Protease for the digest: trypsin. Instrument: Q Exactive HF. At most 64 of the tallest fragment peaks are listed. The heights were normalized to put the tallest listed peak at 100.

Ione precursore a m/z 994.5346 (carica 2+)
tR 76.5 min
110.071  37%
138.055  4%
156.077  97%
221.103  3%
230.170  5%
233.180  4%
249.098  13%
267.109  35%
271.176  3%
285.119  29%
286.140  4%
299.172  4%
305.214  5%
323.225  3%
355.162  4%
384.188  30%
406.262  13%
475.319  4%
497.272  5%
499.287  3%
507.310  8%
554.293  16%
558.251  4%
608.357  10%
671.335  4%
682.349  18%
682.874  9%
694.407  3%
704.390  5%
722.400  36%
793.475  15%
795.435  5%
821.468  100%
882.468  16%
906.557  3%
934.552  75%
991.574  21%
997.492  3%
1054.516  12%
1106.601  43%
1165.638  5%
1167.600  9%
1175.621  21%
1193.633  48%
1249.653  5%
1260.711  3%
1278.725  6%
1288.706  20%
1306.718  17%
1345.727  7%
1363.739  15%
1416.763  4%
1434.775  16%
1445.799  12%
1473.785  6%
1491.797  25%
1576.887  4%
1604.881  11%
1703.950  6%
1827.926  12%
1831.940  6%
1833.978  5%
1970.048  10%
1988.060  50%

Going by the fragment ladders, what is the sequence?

The neutral mass calculated from the precursor m/z 994.5346 and charge 2+ is 1987.055 Da.

y ladder from the C-terminus, baseline water + proton = 19.018:
y1 156.077: +137.059 = H
y2 285.119: +129.042 = E
y3 384.188: +99.069 = V
y4 497.272: +113.084 = L/I
y5 554.293: +57.021 = G
y 682.349: +128.056 = a gap that could be Q, or A + G
y 795.435: +113.086 = L/I
y 882.468: +87.033 = S
y 997.492: +115.024 = D
y 1054.516: +57.024 = G
y 1167.600: +113.084 = L/I
Last y -> MH+ (whole peptide): 820.46 = an open gap

b ions in order from the N-terminus, measured from a proton (1.007):
b1 406.262: +405.255 = T with the terminal +304.21
b2 507.310: +101.048 = T
b3 608.357: +101.047 = T
b4 722.400: +114.043 = N
b5 821.468: +99.068 = V
b6 934.552: +113.084 = L/I
b7 991.574: +57.022 = G
b8 1106.601: +115.027 = D
b9 1193.633: +87.032 = S
b10 1306.718: +113.085 = L/I
b11 1363.739: +57.021 = G
b12 1434.775: +71.036 = A
b13 1491.797: +57.022 = G
b14 1604.881: +113.084 = L/I
b15 1703.950: +99.069 = V
MH+ - H2O - last b ion: 266.10 = a gap that could be E + H

The matching peptide is (tmtpro)-TTTNVLGDSLGAGIVEH; 1987.055 Da is its calculated mass. These steps cannot tell L from I.

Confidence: 0.99
Peaks accounted for: 110.071 is immonium H | 156.077 is y1 | 267.109 is y2-18 | 285.119 is y2 | 286.140 is internal LGD | 299.172 is internal LGAG | 305.214 is tag ion | 384.188 is y3 | 406.262 is b1 | 497.272 is y4 | 507.310 is b2 | 554.293 is y5 | 608.357 is b3 | 682.349 is y7 | 694.407 is a4 | 704.390 is b4-18 | 722.400 is b4 | 793.475 is a5 | 795.435 is y8 | 821.468 is b5 | 882.468 is y9 | 906.557 is a6 | 934.552 is b6 | 991.574 is b7 | 997.492 is y10 | 1054.516 is y11 | 1106.601 is b8 | 1165.638 is a9 | 1167.600 is y12 | 1175.621 is b9-18 | 1193.633 is b9 | 1278.725 is a10 | 1288.706 is b10-18 | 1306.718 is b10 | 1345.727 is b11-18 | 1363.739 is b11 | 1416.763 is b12-18 | 1434.775 is b12 | 1473.785 is b13-18 | 1491.797 is b13 | 1576.887 is a14 | 1604.881 is b14 | 1703.950 is b15 | 1988.060 is parent